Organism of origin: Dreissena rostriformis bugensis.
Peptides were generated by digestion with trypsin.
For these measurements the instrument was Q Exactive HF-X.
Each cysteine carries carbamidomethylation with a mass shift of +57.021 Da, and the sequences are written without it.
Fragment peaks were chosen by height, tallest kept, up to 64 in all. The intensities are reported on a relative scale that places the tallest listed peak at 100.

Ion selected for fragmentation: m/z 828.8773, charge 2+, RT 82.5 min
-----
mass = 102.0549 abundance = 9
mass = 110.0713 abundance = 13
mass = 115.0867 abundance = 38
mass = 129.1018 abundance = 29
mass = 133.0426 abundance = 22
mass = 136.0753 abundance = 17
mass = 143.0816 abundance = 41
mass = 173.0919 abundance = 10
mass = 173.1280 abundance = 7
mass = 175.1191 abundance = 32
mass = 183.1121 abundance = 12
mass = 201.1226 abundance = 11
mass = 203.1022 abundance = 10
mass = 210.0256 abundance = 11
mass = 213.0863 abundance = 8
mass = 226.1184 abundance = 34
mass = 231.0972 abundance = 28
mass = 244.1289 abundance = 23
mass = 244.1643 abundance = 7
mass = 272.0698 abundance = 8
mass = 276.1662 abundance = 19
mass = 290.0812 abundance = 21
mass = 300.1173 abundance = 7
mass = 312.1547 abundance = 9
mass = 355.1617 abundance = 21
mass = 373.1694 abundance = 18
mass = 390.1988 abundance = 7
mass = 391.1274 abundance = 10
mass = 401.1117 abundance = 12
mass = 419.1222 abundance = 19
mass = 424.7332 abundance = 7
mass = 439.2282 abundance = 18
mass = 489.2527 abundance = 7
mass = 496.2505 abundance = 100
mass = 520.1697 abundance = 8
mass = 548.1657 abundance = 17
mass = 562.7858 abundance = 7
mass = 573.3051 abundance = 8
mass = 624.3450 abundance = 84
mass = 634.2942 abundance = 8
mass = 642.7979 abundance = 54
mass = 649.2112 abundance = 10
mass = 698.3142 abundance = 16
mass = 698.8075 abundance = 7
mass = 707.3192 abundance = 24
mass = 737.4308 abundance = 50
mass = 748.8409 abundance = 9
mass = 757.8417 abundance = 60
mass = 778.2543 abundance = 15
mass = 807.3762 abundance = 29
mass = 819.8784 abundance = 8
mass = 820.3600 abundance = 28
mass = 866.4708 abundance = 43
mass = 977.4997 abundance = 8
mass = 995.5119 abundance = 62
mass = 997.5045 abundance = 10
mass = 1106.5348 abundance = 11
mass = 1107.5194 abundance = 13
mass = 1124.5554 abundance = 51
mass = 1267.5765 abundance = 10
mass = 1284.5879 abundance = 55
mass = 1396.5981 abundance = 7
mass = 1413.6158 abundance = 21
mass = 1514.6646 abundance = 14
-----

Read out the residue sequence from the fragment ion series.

The neutral mass calculated from the precursor m/z 828.8773 and charge 2+ is 1655.740 Da.

The y ions, taken from the C-terminus, build up from water plus a proton (19.018):
y1 175.1191: +156.1013 = R
y2 276.1662: +101.0471 = T
y3 439.2282: +163.0620 = Y
y4 496.2505: +57.0223 = G
y5 624.3450: +128.0945 = K
y6 737.4308: +113.0858 = L/I
y7 866.4708: +129.0400 = E
y8 995.5119: +129.0411 = E
y9 1124.5554: +129.0435 = E
y10 1284.5879: +160.0325 = C(+57.02)
y11 1413.6158: +129.0279 = E
y12 1514.6646: +101.0488 = T
From the last y ion to the intact peptide (MH+): 142.08 = maybe A + A

b ladder (N-terminus first), start = proton (1.007):
b? 143.0816: +142.0743 = maybe A + A
b? 244.1289: +101.0473 = T
b? 373.1694: +129.0405 = E

Result: [142.0743 Da]TECEEELKGYTR, incomplete where a mass is shown. Any L could be I.

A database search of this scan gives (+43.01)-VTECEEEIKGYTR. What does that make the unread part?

(+43.01)-V accounts for the 142.0743 gap (calc. 142.074).
Whole peptide: calculated 1655.746 Da, measured 1655.740.

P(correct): 90%
Fragment annotation:
102.05	E immonium
115.09	a1
133.04	C(cam) immonium
136.08	Y immonium
143.08	b1
175.12	y1
203.10	int TE-28
213.09	int TE-18
226.12	b2-18
231.10	int TE
244.13	b2
272.07	int EC-18
276.17	y2
290.08	int EC
355.16	b3-18
373.17	b3
391.13	int TEC
401.11	int ECE-18
419.12	int ECE
424.73	y7-18^2
439.23	y3
489.25	y8-18^2
496.25	y4
520.17	int TECE
548.17	int ECEE
562.79	y9^2
624.35	y5
642.80	y10^2
698.31	y11-18^2
698.81	y11-17^2
707.32	y11^2
737.43	y6
748.84	y12-18^2
757.84	y12^2
819.88	precursor-18^2
820.36	precursor-17^2
866.47	y7
977.50	y8-18
995.51	y8
1106.53	y9-18
1107.52	y9-17
1124.56	y9
1284.59	y10
1396.60	y11-17
1413.62	y11
1514.66	y12